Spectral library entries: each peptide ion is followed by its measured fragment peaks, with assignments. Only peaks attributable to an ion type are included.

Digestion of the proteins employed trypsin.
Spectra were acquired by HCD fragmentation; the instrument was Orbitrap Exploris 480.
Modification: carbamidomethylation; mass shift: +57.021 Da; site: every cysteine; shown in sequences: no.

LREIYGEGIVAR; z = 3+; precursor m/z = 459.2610
136.076 1000 [Imm-Y], 143.118 303 [internal-GI-28], 158.093 51 [y1-17]
159.077 67 [internal-GE-28], 171.113 119 [internal-GI], 175.119 337 [y1]
187.071 161 [internal-GE], 229.127 103 [y2-17], 246.156 269 [y2]
253.167 73 [b2-17], 270.188 69 [b2], 328.199 70 [y3-17]
345.224 839 [y3], 371.242 71 [a3], 382.207 39 [b3-17]
399.234 195 [b3], 484.324 190 [a4], 512.320 417 [b4]
515.330 710 [y5], 626.364 53 [y6-18], 644.381 108 [y6]
675.380 190 [b5], 683.384 69 [y7-18], 701.392 302 [y7]
704.409 77 [a6], 732.404 421 [b6], 833.446 102 [a7]
861.451 124 [b7], 890.473 86 [a8], 918.467 311 [b8]
P(correct): 99%

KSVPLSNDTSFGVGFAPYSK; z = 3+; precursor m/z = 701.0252
120.081 1000 [Imm-F], 129.102 378 [y1-18], 136.076 73 [Imm-Y]
147.112 60 [y1], 157.097 51 [internal-GV], 177.102 84 [internal-FG-28]
183.149 145 [internal-PL-28], 205.097 103 [internal-FG], 211.145 67 [internal-PL]
216.134 79 [b2], 233.129 105 [internal-PY-28], 234.146 268 [y2]
261.122 86 [internal-PY], 276.136 48 [internal-GFA], 297.192 90 [b3-18]
298.178 43 [b3-17], 315.203 160 [b3], 348.156 114 [internal-PYS]
373.190 40 [internal-GFAP], 397.206 84 [y3], 476.248 63 [y4-18]
494.261 980 [y4], 506.261 40 [b10-18^2+], 525.339 63 [b5]
527.244 154 [internal-PLSND], 565.298 313 [y5], 712.369 155 [y6]
769.388 773 [y7], 841.437 89 [b8], 868.458 129 [y8]
924.474 65 [b9-18], 925.477 337 [y9], 942.492 60 [b9]
1011.507 208 [b10-18], 1029.523 181 [b10], 1072.542 96 [y10]
1159.584 67 [y11], 1215.609 56 [b12-18], 1216.583 41 [b12-17]
1233.609 208 [b12]
P(correct): 99%

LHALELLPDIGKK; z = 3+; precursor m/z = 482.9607
129.102 1000 [y1-18], 130.087 91 [y1-17], 147.113 181 [y1]
251.151 158 [b2], 275.209 61 [y2], 322.188 202 [b3]
326.172 72 [internal-LPD], 329.200 366 [y6^2+], 332.230 120 [y3]
383.191 45 [internal-PDIG], 407.277 39 [a4], 435.273 99 [b4]
445.314 285 [y4], 451.232 75 [internal-HALE], 536.318 62 [a5]
546.301 45 [b5-18], 560.341 175 [y5], 564.314 603 [b5]
649.403 110 [a6], 657.393 752 [y6], 677.399 540 [b6]
P(correct): 99%

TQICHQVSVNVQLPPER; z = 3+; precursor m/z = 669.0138
159.114 50 [internal-VS-28], 175.119 238 [y1], 186.123 133 [internal-VN-28]
187.108 154 [internal-VS], 214.118 106 [internal-VN], 228.135 82 [internal-QV]
230.114 252 [b2], 242.151 48 [internal-QI], 249.637 165 [y4^2+]
301.152 45 [internal-SVN], 434.210 74 [b7^2+], 468.722 91 [b8-18^2+]
477.724 69 [b8^2+], 481.240 96 [y4-17], 498.267 1000 [y4]
575.775 46 [b10-17^2+], 584.282 136 [b10^2+], 611.352 368 [y5]
633.814 96 [b11^2+], 722.386 111 [y6-17], 739.411 432 [y6]
768.350 123 [b6], 838.478 113 [y7], 867.417 194 [b7]
936.434 144 [b8-18], 952.516 137 [y8], 954.443 135 [b8]
1035.501 114 [b9-18], 1053.513 77 [b9], 1138.626 65 [y10]
1167.560 142 [b10], 1266.627 69 [b11]
P(correct): 99%

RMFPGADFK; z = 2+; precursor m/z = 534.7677
120.081 396 [Imm-F], 129.102 549 [y1-18], 130.086 282 [y1-17]
147.113 612 [y1], 276.171 41 [y2-18], 294.181 399 [y2]
341.144 89 [internal-PGAD], 435.218 97 [b3], 589.289 81 [b5]
632.335 62 [a6], 660.330 78 [b6], 758.328 122 [b7-17]
775.355 1000 [b7], 894.432 42 [a8], 922.426 82 [b8]
P(correct): 99%